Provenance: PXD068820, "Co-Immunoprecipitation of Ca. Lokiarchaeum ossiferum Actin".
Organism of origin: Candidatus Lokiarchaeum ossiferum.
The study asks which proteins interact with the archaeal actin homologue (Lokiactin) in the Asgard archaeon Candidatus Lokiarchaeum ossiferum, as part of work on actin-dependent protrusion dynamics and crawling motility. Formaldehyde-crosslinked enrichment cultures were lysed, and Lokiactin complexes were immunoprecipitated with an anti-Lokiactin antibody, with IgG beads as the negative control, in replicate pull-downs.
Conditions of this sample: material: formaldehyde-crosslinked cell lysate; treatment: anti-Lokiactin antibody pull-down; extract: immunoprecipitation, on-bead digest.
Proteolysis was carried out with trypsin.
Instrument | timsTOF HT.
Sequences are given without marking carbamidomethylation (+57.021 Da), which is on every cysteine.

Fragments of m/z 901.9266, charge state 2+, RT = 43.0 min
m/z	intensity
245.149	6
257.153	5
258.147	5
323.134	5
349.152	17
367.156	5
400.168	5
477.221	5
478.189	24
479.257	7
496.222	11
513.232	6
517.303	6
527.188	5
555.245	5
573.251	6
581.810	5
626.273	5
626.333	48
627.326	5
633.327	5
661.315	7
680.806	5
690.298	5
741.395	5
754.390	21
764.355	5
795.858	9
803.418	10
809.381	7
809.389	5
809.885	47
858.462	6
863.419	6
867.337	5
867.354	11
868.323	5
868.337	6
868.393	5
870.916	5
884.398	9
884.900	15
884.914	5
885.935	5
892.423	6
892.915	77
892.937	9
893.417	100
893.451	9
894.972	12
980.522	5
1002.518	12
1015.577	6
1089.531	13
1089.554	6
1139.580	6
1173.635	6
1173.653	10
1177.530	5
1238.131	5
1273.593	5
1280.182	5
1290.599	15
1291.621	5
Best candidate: QGPTESNSTFQFGFQK
Match confidence: good, 90%
Precursor neutral mass: 1801.839 Da
Labelled peaks:
ion	m/z
y2-NH3	258.15
b4-NH3	367.16
y4	479.26
b5	513.23
y5	626.33
y6	754.39
y14++	809.38
p-H2O++	892.92
p-NH3++	893.42
y8	1002.52
y9	1089.53
b11	1177.53
y11-NH3	1273.59
y11	1290.60